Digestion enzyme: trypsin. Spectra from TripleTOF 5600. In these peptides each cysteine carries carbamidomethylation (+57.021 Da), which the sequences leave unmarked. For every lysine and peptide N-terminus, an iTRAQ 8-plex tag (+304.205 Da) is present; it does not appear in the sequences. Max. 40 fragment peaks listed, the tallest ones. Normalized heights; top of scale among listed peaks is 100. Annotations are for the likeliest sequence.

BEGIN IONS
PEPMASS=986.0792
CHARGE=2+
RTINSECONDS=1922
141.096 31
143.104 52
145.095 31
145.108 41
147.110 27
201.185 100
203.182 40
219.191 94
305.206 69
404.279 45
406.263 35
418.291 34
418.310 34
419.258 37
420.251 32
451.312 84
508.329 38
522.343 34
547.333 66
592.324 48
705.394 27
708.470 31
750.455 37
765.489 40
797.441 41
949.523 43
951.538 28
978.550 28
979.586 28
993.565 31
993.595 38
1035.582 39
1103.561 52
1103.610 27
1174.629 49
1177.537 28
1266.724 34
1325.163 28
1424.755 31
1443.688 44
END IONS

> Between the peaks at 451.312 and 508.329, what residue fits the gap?
The interval measures 57.017 and matches glycine (G), residue mass 57.021.

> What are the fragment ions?
451.312 y1 +K, 508.329 y2 +G, 993.595 y7, 1266.724 y10 +SSV, 406.263 b1 +T, 978.550 b6, 1035.582 b7 +G

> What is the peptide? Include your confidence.
TWISSVGVESIGK (99%)

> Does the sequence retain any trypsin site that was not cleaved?
None.

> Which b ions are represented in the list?
b1, b6 and b7.